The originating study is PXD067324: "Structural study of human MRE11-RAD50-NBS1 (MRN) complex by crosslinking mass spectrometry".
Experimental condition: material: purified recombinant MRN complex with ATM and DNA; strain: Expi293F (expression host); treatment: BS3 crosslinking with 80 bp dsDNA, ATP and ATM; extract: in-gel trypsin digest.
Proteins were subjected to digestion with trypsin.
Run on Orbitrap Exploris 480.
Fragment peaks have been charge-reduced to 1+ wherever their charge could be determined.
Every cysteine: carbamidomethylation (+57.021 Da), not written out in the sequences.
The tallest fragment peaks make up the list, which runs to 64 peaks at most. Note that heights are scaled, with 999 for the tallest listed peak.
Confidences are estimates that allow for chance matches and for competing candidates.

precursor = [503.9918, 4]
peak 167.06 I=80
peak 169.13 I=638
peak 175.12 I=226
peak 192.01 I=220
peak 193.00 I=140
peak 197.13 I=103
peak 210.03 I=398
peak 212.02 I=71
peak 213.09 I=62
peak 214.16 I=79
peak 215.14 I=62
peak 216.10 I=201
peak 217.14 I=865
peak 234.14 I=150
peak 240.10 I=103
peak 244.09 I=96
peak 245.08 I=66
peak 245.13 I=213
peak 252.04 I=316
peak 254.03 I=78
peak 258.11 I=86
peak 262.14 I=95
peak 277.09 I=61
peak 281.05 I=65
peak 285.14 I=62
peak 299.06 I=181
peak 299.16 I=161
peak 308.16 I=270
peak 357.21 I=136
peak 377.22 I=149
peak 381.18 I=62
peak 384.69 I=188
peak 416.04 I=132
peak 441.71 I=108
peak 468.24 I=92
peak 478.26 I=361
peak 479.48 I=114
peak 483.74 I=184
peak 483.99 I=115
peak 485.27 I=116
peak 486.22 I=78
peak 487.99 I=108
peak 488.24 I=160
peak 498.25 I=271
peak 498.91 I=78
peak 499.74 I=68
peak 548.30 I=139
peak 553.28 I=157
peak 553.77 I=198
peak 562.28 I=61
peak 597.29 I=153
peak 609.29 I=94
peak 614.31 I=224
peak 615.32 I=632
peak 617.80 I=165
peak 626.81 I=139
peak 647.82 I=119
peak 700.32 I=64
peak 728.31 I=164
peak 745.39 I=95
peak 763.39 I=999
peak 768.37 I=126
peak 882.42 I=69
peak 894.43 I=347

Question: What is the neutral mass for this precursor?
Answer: 2011.938 Da, found by subtracting 1.00728 from the m/z and multiplying the difference by 4.

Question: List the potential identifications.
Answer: KLDQEM[Oxidation]EQLNH[Oxidation]HTTTR [high, 90%]

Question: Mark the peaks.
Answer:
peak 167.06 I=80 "n/a"
peak 169.13 I=638 "n/a"
peak 175.12 I=226 "y1+"
peak 192.01 I=220 "n/a"
peak 193.00 I=140 "n/a"
peak 197.13 I=103 "n/a"
peak 210.03 I=398 "n/a"
peak 212.02 I=71 "n/a"
peak 213.09 I=62 "n/a"
peak 214.16 I=79 "n/a"
peak 215.14 I=62 "n/a"
peak 216.10 I=201 "n/a"
peak 217.14 I=865 "n/a"
peak 234.14 I=150 "n/a"
peak 240.10 I=103 "n/a"
peak 244.09 I=96 "n/a"
peak 245.08 I=66 "n/a"
peak 245.13 I=213 "n/a"
peak 252.04 I=316 "n/a"
peak 254.03 I=78 "n/a"
peak 258.11 I=86 "n/a"
peak 262.14 I=95 "n/a"
peak 277.09 I=61 "n/a"
peak 281.05 I=65 "n/a"
peak 285.14 I=62 "n/a"
peak 299.06 I=181 "n/a"
peak 299.16 I=161 "y5-H2O++"
peak 308.16 I=270 "y5++"
peak 357.21 I=136 "b3+"
peak 377.22 I=149 "y3+"
peak 381.18 I=62 "b6++"
peak 384.69 I=188 "y6++"
peak 416.04 I=132 "n/a"
peak 441.71 I=108 "y7++"
peak 468.24 I=92 "b4-NH3+"
peak 478.26 I=361 "y4+"
peak 479.48 I=114 "n/a"
peak 483.74 I=184 "n/a"
peak 483.99 I=115 "n/a"
peak 485.27 I=116 "b4+"
peak 486.22 I=78 "internal LDQE"
peak 487.99 I=108 "precursor-CH4SO++++"
peak 488.24 I=160 "precursor-CH4SO++++ M+1"
peak 498.25 I=271 "y8++"
peak 498.91 I=78 "n/a"
peak 499.74 I=68 "precursor-NH3++++"
peak 548.30 I=139 "n/a"
peak 553.28 I=157 "y9-H2O++"
peak 553.77 I=198 "y9-NH3++"
peak 562.28 I=61 "y9++"
peak 597.29 I=153 "b5-NH3+"
peak 609.29 I=94 "n/a"
peak 614.31 I=224 "b5+"
peak 615.32 I=632 "y5+"
peak 617.80 I=165 "y10-H2O++"
peak 626.81 I=139 "y10++"
peak 647.82 I=119 "n/a"
peak 700.32 I=64 "y11++"
peak 728.31 I=164 "n/a"
peak 745.39 I=95 "n/a"
peak 763.39 I=999 "n/a"
peak 768.37 I=126 "y6+"
peak 882.42 I=69 "y7+"
peak 894.43 I=347 "n/a"

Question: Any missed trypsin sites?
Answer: 1, after K1.